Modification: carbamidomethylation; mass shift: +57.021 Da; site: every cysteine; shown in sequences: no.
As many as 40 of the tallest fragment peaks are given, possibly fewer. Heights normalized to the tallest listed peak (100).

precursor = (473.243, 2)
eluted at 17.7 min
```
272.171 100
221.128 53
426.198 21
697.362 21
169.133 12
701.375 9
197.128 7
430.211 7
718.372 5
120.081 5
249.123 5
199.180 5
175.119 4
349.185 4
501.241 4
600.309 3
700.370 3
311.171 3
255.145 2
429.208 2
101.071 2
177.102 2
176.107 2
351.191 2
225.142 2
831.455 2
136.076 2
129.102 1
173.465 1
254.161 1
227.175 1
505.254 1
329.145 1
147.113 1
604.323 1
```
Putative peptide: TFPVNDPR - 99%
Elemental formula: C42H64N12O13
Calculated mass: 944.4716 Da
Cleavages seen: 5 of 7
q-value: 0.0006
Order not shown by the fragments: T1-F2, N5-D6
Labelled peaks: 175.119 [y1], 272.171 [y2], 501.241 [y4], 600.309 [y5], 697.362 [y6], 349.185 [y6 2+], 249.123 [b2], 254.161 [y2-H2O], 255.145 [y2-NH3], 221.128 [a2], 169.133 [int(PV-CO)], 197.128 [int(PV)], 311.171 [int(PVN)], 329.145 [int(VND)], 426.198 [int(PVND)], 120.081 [imm(F)]

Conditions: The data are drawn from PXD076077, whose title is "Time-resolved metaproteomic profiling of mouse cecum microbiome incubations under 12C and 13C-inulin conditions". The sample was digested using trypsin. MS instrument: Orbitrap Fusion | fragmentation: HCD.